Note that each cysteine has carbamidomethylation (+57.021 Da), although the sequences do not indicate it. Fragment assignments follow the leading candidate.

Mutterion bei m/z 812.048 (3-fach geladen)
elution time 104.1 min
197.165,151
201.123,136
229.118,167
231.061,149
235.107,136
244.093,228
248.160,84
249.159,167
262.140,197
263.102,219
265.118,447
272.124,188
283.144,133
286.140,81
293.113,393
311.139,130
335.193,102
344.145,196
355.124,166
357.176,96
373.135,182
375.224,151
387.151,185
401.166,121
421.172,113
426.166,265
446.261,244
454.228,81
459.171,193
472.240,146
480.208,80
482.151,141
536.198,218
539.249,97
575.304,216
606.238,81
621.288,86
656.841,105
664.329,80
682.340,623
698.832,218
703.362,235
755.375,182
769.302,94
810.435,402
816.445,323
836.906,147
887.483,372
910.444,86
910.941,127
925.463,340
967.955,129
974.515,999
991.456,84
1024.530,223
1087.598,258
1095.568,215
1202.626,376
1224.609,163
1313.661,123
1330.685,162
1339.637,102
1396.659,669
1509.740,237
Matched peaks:
1396.659,y13
682.340,y6
810.435,y7
925.463,y8
426.166,internal DFY
1509.740,y14
1024.530,y9
698.832,y13++
1095.568,y10
344.145,internal DDL
459.171,internal DDLD
272.124,b3
387.151,b4
373.135,internal GDEA
755.375,y14++
1224.609,y11
836.906,y15++
967.955,y17++
910.941,y16++ isotope
1339.637,y12
335.193,y3
539.249,internal LDFY
910.444,y16++
248.160,y2
286.140,internal IGD
454.228,y8-H2O++
664.329,y6-H2O
Potential peptides:
1. GVDDLDFYIGDEAVDKPSYSTK 99%
Elemental formula: C108H160N24O40
Calculated mass: 2433.1224 Da
Cleavages seen: 16 of 21
Protein: Actin-related protein 3 (LOC127366200, A0A8C4HAY6)
Location: 106-127
Neutral mass: 2433.122 Da
Residues the ladder does not order: G1-D3, P17-Y19, T21-K22

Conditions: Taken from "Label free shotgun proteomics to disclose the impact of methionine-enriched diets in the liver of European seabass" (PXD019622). Species of origin: Dicentrarchus labrax. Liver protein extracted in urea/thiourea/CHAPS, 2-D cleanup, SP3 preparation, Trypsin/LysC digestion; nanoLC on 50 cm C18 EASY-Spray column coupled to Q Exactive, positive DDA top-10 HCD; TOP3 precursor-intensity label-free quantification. Conditions of this sample: material: liver; time: 85 days of feeding. Digested with trypsin. Instrument = Q Exactive.